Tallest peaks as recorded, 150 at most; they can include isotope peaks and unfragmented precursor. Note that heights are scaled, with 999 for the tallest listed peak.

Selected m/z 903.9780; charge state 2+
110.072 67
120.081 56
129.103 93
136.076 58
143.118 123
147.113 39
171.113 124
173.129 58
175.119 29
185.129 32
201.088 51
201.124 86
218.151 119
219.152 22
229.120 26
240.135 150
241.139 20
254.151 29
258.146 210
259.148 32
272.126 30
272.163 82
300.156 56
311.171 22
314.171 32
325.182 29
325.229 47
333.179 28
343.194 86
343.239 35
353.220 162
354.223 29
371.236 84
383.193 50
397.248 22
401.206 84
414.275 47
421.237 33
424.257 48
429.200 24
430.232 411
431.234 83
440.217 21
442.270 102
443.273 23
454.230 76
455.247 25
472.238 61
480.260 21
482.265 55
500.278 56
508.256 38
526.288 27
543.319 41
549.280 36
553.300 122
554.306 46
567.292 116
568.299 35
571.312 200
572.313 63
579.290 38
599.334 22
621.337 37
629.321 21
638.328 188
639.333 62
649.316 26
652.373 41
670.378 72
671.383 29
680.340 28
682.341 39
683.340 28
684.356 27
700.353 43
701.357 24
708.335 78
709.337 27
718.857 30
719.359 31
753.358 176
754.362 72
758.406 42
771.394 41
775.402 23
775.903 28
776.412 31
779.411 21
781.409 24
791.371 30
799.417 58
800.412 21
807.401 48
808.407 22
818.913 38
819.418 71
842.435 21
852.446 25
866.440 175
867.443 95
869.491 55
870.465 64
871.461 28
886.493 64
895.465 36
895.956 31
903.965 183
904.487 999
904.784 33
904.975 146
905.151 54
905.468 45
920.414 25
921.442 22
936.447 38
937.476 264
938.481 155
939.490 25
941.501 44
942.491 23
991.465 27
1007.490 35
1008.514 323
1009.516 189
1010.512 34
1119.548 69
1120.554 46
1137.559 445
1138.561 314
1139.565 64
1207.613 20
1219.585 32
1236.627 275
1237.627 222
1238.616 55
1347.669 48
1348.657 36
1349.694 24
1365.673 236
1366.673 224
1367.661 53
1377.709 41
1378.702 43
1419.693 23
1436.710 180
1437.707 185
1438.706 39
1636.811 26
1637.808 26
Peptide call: AVSLAEVEAALDAHPDAK [high]
Modified residues: none
Formula: C78H127N21O28
Bonds covered: 16 of 17
Protein match: Aminotransferase, class V (DVU_0494, Q72ES5)
Neutral mass: 1805.941 Da
Stretches of unproven order: A1-V2
Peaks accounted for: 110.07 immonium H, 129.10 y1-H2O, 143.12 a2, 147.11 y1, 171.11 b2, 185.13 internal LA, 201.09 internal AE, 201.12 y2-NH3, 218.15 y2, 219.15 y2 iso1, 229.12 internal EV, 240.14 b3-H2O, 241.14 b3-H2O iso1, 254.15 internal SLA-H2O, 258.15 b3, 259.15 b3 iso1, 272.13 internal EAA, 272.16 internal SLA, 300.16 internal AEV, 314.17 internal LAE, 333.18 y3, 353.22 b4-H2O, 354.22 b4-H2O iso1, 401.21 internal SLAE, 414.28 a5, 424.26 b5-H2O, 429.20 internal AEVE, 430.23 y4, 431.23 y4 iso1, 442.27 b5, 443.27 b5 iso1, 543.32 a6, 549.28 y5-H2O, 553.30 b6-H2O, 554.31 b6-H2O iso1, 567.29 y5, 568.30 y5 iso1, 571.31 b6, 572.31 b6 iso1, 638.33 y6, 639.33 y6 iso1, 652.37 b7-H2O, 670.38 b7, 671.38 b7 iso1, 718.86 y14²⁺, 719.36 y14²⁺ iso1, 753.36 y7, 754.36 y7 iso1, 775.40 y15²⁺, 775.90 y15²⁺ iso1, 781.41 b8-H2O, 799.42 b8, 818.91 y16²⁺, 819.42 y16²⁺ iso1, 852.45 b9-H2O, 866.44 y8, 867.44 y8 iso1, 870.47 b9, 871.46 b9 iso1, 895.47 parent-NH3²⁺, 903.97 parent²⁺, 937.48 y9, 938.48 y9 iso1, 939.49 y9 iso2, 941.50 b10, 1008.51 y10, 1009.52 y10 iso1, 1010.51 y10 iso2, 1119.55 y11-H2O, 1120.55 y11-H2O iso1, 1137.56 y11, 1138.56 y11 iso1, 1139.57 y11 iso2, 1236.63 y12, 1237.63 y12 iso1, 1347.67 y13-H2O, 1365.67 y13, 1366.67 y13 iso1, 1377.71 b14, 1378.70 b14 iso1, 1419.69 y14-NH3, 1436.71 y14, 1437.71 y14 iso1, 1438.71 y14 iso2, 1636.81 y16, 1637.81 y16 iso1

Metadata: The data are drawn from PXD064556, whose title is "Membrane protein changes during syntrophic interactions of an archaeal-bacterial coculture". Species listed for the study: Nitratidesulfovibrio vulgaris str. Hildenborough and Methanococcus maripaludis S2. Sample details: material: whole cells; medium: CCMA medium, anaerobic, 37 °C; time: stationary phase. Protease: trypsin. Recorded with HCD fragmentation (instrument: Orbitrap Exploris 480).